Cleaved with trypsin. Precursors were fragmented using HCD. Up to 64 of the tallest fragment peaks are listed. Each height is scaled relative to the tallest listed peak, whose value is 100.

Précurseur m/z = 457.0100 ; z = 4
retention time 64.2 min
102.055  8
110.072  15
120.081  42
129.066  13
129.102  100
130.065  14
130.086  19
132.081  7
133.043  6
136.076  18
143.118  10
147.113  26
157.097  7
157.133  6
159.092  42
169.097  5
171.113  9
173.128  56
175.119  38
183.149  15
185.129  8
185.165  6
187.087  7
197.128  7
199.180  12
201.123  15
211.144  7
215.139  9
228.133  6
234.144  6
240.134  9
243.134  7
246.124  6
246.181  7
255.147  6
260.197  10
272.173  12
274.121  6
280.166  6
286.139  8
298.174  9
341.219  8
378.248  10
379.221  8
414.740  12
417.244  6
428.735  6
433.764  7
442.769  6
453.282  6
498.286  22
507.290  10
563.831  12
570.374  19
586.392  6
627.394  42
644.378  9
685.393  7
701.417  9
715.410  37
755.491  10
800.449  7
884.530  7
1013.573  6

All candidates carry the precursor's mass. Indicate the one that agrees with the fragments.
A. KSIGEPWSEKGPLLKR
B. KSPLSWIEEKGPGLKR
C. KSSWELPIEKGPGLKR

Answer: B
Per candidate, the matched b and y ions number 1 for A, 11 for B and 7 for C.

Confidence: 90%
Matched peaks: 102.055: E immonium; 157.097: b3++; 159.092: W immonium; 175.119: y1; 280.166: internal-SPL-H2O; 298.174: internal-SPL; 378.248: y7++; 433.764: y8-H2O++; 442.769: y8++; 498.286: y9-H2O++; 507.290: y9++; 563.831: y10++; 570.374: y5; 627.394: y6; 755.491: y7; 884.530: y8; 1013.573: y9